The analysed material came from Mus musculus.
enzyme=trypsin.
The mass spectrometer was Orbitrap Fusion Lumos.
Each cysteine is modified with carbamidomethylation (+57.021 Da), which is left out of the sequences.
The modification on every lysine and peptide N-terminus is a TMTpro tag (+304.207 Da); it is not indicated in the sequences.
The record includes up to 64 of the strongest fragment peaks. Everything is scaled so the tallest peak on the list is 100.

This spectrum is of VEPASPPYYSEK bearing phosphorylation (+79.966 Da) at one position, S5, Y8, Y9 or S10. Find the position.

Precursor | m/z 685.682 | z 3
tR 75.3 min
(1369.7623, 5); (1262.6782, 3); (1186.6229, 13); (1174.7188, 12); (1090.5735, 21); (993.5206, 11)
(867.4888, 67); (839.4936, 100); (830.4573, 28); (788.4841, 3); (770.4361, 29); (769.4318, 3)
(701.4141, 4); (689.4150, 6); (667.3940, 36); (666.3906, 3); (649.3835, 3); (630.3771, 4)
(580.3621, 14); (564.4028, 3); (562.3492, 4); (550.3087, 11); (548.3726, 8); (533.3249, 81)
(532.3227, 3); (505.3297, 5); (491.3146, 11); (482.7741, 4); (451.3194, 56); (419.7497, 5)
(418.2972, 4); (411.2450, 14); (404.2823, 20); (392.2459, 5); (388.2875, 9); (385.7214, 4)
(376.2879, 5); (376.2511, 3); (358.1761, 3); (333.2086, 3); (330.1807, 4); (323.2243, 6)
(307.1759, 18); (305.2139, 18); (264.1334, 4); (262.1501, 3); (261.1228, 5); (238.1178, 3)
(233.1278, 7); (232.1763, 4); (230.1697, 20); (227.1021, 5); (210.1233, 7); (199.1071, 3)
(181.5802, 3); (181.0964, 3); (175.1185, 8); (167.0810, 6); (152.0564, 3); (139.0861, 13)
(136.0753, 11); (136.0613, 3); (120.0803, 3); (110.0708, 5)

The location is S5: VEPAS(ph)PPYYSEK. S5 fits y5 at 993.5206 and y6 at 1090.5735; the alternative, Y8, fails to. The evidence from y4 at 830.4573, y5 at 993.5206 and y6 at 1090.5735 fits S5 and not Y9. ion(s): y3 at 667.3940, y4 at 830.4573 and y6 at 1090.5735 | fits: S5 | does not fit: S10.

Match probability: 0.99
Explained peaks:
- 451.3194: y1
- 580.3621: y2
- 667.3940: y3
- 830.4573: y4
- 993.5206: y5
- 1090.5735: y6
- 404.2823: b1
- 533.3249: b2
- 630.3771: b3
- 701.4141: b4
- 562.3492: y2-H2O
- 649.3835: y3-H2O
- 770.4361: b5-H3PO4
- 867.4888: b6-H3PO4
- 376.2879: a1
- 505.3297: a2
- 199.1071: int EP-CO
- 227.1021: int EP
- 233.1278: int PY-CO
- 261.1228: int PY
- 358.1761: int PPY
- 136.0753: imm Y
- 305.2139: tag ion